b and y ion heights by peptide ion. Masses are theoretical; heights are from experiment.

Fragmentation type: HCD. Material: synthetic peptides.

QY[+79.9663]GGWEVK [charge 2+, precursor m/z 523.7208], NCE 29
147.1128: 82 "y1"
246.1812: 100 "y2"
372.0955: 10 "b2"
375.2238: 40 "y3"
486.1384: 2 "b4"
561.3031: 21 "y4"
618.3246: 16 "y5"
672.2178: 5 "b5"
675.3461: 67 "y6"
801.2604: 15 "b6"
900.3287: 4 "b7"
918.3757: 21 "y7"

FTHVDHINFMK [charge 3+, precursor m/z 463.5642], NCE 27
147.1128: 31 "y1"
249.1234: 19 "b2"
278.1533: 16 "y2"
326.6780: 4 "y5^2"
369.1719: 17 "b6^2"
386.1823: 8 "b3"
395.2074: 14 "y6^2"
425.2217: 11 "y3"
425.7140: 5 "b7^2"
452.7209: 8 "y7^2"
482.7354: 51 "b8^2"
485.2507: 3 "b4"
502.2551: 26 "y8^2"
539.2646: 43 "y4"
556.2696: 26 "b9^2"
570.7845: 100 "y9^2"
600.2776: 8 "b5"
621.3084: 48 "y10^2"
652.3487: 20 "y5"
737.3365: 20 "b6"
789.4076: 8 "y6"
850.4206: 2 "b7"
904.4346: 18 "y7"
964.4636: 6 "b8"
1003.5030: 13 "y8"
1111.5320: 2 "b9"

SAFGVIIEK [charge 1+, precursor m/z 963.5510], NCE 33
147.1128: 13 "y1"
159.0764: 3 "b2"
276.1554: 22 "y2"
306.1448: 12 "b3"
363.1663: 75 "b4"
389.2395: 41 "y3"
462.2347: 100 "b5"
502.3235: 46 "y4"
575.3188: 37 "b6"
601.3920: 5 "y5"
658.4134: 11 "y6"
688.4028: 4 "b7"
805.4818: 8 "y7"
817.4454: 2 "b8"

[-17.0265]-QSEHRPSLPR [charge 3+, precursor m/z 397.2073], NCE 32
136.5895: 3 "y2^2"
175.1190: 22 "y1"
199.0713: 10 "b2"
272.1717: 43 "y2"
285.1739: 28 "y5^2"
311.1406: 32 "b5^2"
359.6670: 5 "b6^2"
363.2245: 92 "y6^2"
385.2558: 10 "y3"
403.1830: 10 "b7^2"
431.7539: 100 "y7^2"
459.7250: 5 "b8^2"
465.1729: 22 "b4"
472.2878: 29 "y4"
496.2752: 22 "y8^2"
539.7913: 10 "y9^2"
569.3406: 79 "y5"
621.2739: 14 "b5"
805.3588: 5 "b7"

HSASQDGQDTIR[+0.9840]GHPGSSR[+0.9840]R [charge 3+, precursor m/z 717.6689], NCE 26
175.1190: 15 "y1"
225.0982: 57 "b2"
296.1353: 17 "b3"
330.6748: 5 "y6^2"
383.1674: 4 "b4"
399.2043: 7 "y7^2"
427.7150: 49 "y8^2"
506.2681: 14 "y4"
511.2259: 5 "b5"
514.2074: 8 "b10^2"
613.3234: 8 "y11^2"
626.2529: 18 "b6"
660.3423: 100 "y6"
746.3322: 61 "b14^2"
763.3770: 18 "y14^2"
820.8904: 20 "y15^2"
854.4227: 48 "y8"
926.3599: 17 "b9"
928.4357: 19 "y17^2"
963.9543: 56 "y18^2"
1007.4703: 43 "y19^2"
1011.5079: 6 "y9"
1027.4076: 13 "b10"
1140.4916: 16 "b11"

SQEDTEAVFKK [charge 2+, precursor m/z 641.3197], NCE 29
147.1128: 14 "y1"
216.0979: 93 "b2"
275.2078: 17 "y2"
345.1405: 14 "b3"
411.7396: 2 "y7^2"
422.2762: 36 "y3"
460.1674: 5 "b4"
469.2531: 2 "y8^2"
521.3446: 12 "y4"
533.7744: 7 "y9^2"
561.2151: 2 "b5"
592.3817: 21 "y5"
597.8037: 7 "y10^2"
690.2577: 2 "b6"
721.4243: 13 "y6"
761.2948: 4 "b7"
822.4720: 28 "y7"
860.3632: 3 "b8"
937.4989: 48 "y8"
1066.5415: 100 "y9"

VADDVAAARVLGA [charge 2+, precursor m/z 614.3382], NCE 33
147.0764: 5 "y2"
171.1128: 28 "b2"
260.1605: 3 "y3"
286.1397: 12 "b3"
401.1667: 37 "b4"
435.2274: 8 "b9^2"
484.7616: 2 "b10^2"
500.2351: 5 "b5"
515.3300: 9 "y5"
571.2722: 2 "b6"
586.3671: 21 "y6"
657.4042: 42 "y7"
728.4413: 100 "y8"
827.5098: 19 "y9"
869.4476: 6 "b9"
942.5367: 13 "y10"
968.5160: 7 "b10"
1057.5636: 29 "y11"
1081.6000: 3 "b11"
1128.6007: 11 "y12"

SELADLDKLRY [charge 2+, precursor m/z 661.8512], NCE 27
182.0812: 1 "y1"
217.0819: 71 "b2"
330.1660: 42 "b3"
338.1823: 9 "y2"
401.2031: 11 "b4"
404.2398: 3 "y6^2"
451.2664: 10 "y3"
461.7533: 9 "y7^2"
497.2718: 30 "y8^2"
516.2300: 14 "b5"
553.8138: 100 "y9^2"
571.3142: 24 "b10^2"
579.3613: 27 "y4"
618.3351: 12 "y10^2"
629.3141: 4 "b6"
694.3882: 33 "y5"
744.3410: 6 "b7"
807.4723: 32 "y6"
922.4993: 66 "y7"
985.5201: 5 "b9"
993.5364: 74 "y8"
1106.6205: 34 "y9"